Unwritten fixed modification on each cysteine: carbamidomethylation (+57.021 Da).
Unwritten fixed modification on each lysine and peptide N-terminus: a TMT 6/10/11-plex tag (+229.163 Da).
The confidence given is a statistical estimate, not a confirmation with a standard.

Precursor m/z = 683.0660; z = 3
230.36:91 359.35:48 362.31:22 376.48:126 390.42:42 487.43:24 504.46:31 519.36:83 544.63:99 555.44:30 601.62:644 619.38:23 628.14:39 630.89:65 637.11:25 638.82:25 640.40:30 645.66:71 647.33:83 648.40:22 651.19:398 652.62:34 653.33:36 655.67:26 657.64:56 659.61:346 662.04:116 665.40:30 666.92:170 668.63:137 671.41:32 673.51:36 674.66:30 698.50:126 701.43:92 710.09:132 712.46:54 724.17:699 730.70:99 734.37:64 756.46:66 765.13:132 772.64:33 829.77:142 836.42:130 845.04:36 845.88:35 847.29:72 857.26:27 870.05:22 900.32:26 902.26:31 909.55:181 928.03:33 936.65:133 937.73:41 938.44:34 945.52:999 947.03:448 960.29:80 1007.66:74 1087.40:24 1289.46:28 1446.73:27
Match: CEQSLLKEPQK
How sure: very strong
Chemical formula: C81[13C]12H158N19[15N]3O26S; Monoisotopic mass: 2046.1752 Da; Precursor mass error: +0.5 ppm; Matched intensity: 43%; Bonds covered: 9 of 10; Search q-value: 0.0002; Precursor neutral mass: 2046.176 Da; Order taken from the database: none
Fragment annotation: 376.48 y1, 504.46 y2, 601.62 y3, 730.70 y4, 544.63 y5++, 657.64 y7++, 701.43 y8++, 765.13 y9++, 829.77 y10++, 390.42 b1, 519.36 b2, 647.33 b3, 734.37 b4, 659.61 b7++, 724.17 b8++, 772.64 b9++, 836.42 b10++, 359.35 y1-NH3, 487.43 y2-NH3, 712.46 y4-H2O, 362.31 a1, 619.38 a3, 648.40 b3 13C

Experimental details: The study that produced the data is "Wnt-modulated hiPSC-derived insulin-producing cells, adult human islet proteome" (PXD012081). Origin (species): Homo sapiens. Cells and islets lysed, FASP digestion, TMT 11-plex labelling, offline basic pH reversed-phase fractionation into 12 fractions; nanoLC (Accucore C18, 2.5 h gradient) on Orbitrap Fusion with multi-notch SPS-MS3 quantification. Experimental condition: run type: fraction series; material: hiPSC-derived pancreatic endocrine cells and adult pancreatic islets (mixed in TMT pool); extract: basic pH reversed-phase peptide fraction. Proteolytic enzyme: trypsin. Fragmentation by CID; spectra measured on Orbitrap Fusion. Fragments were measured at unit resolution, so match them within 0.5 m/z.